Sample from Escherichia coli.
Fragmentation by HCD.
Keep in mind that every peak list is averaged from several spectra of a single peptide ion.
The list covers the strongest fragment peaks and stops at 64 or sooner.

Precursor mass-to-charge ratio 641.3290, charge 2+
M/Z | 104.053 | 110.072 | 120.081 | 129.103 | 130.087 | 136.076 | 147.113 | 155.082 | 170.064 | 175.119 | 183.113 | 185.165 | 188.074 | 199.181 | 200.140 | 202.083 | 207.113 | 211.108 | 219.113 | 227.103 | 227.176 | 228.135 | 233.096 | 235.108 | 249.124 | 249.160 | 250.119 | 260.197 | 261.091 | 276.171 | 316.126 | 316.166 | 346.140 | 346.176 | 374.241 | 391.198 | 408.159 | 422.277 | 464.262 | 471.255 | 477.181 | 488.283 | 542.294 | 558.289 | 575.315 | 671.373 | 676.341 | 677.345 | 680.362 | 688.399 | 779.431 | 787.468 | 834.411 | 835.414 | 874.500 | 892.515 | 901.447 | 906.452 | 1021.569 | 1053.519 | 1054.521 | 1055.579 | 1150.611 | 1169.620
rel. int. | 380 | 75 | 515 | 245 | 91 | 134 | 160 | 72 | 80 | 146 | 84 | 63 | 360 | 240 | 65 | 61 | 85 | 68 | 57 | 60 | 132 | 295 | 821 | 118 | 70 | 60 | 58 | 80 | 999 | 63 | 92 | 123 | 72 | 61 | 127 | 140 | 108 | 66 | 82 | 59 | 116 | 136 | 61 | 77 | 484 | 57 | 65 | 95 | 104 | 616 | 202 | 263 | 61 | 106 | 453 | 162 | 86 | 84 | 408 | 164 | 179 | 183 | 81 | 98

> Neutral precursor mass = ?
A neutral mass of 1280.643 Da follows from (m/z − 1.00728) × 2.

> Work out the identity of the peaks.
147.11 [y1]; 260.20 [y2]; 374.24 [y3]; 488.28 [y4]; 575.32 [y5]; 688.40 [y6]; 787.47 [y7]; 874.50 [y8]; 1021.57 [y9]; 1150.61 [y10]; 261.09 [b2]; 408.16 [b3]; 129.10 [y1-H2O]; 130.09 [y1-NH3]; 471.26 [y4-NH3]; 558.29 [y5-NH3]; 671.37 [y6-NH3]; 477.18 [b4-H2O]; 233.10 [a2]; 200.14 [NL-CO internal]; 202.08 [SN internal]; 207.11 [FS-CO internal]; 228.14 [NL internal]; 235.11 [FS internal]; 316.13 [SNN internal]; 104.05 [immonium M]; 120.08 [immonium F]

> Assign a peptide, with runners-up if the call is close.
MEFSVLSNNLK
Confidence in the match: very high, 99%

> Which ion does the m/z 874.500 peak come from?
The ion y8 accounts for m/z 874.500: the last 8 residues (SVLSNNLK), charge 1+.